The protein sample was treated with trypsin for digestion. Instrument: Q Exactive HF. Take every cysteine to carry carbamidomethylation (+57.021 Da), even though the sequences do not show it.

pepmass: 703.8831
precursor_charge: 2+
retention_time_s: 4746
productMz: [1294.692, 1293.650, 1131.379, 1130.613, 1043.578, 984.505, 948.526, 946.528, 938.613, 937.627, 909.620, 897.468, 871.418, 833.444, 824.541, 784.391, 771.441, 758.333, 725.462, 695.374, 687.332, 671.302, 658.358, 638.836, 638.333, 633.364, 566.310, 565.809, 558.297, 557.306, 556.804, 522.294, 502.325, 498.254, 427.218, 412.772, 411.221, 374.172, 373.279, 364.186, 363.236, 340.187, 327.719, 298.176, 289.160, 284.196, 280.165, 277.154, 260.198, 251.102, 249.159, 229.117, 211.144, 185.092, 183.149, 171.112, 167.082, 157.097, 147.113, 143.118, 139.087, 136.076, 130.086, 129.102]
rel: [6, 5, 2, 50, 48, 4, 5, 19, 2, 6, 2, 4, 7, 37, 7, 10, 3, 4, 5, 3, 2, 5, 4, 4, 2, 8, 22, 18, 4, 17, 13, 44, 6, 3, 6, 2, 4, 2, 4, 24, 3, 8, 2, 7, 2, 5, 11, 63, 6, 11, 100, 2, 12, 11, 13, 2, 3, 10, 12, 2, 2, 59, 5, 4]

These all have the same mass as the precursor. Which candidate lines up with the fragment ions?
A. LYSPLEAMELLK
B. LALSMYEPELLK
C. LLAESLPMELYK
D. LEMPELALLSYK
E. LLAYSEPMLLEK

A, sequence LYSPLEAMELLK. Matches (b and y ions) = 13 for A, 4 for B, 2 for C, 4 for D and 3 for E.

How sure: 99%
Assignments: {"129.102": "y1-H2O", "130.086": "y1-NH3", "136.076": "imm(Y)", "147.113": "y1", "157.097": "internal SP-CO", "167.082": "internal SP-H2O", "183.149": "internal PL-CO", "185.092": "internal SP", "211.144": "internal PL", "249.159": "a2", "251.102": "internal YS", "260.198": "y2", "277.154": "b2", "280.165": "internal SPL-H2O", "298.176": "internal SPL", "340.187": "internal PLE", "364.186": "b3", "373.279": "y3", "374.172": "internal MEL", "411.221": "internal PLEA", "427.218": "internal SPLE", "502.325": "y4", "522.294": "y9^2", "556.804": "y10-H2O^2", "557.306": "y10-H2O^2+i", "565.809": "y10^2", "566.310": "y10^2+i", "633.364": "y5", "638.333": "y11-H2O^2", "671.302": "internal PLEAME", "695.374": "p-NH3^2", "833.444": "y7", "946.528": "y8", "1043.578": "y9", "1130.613": "y10"}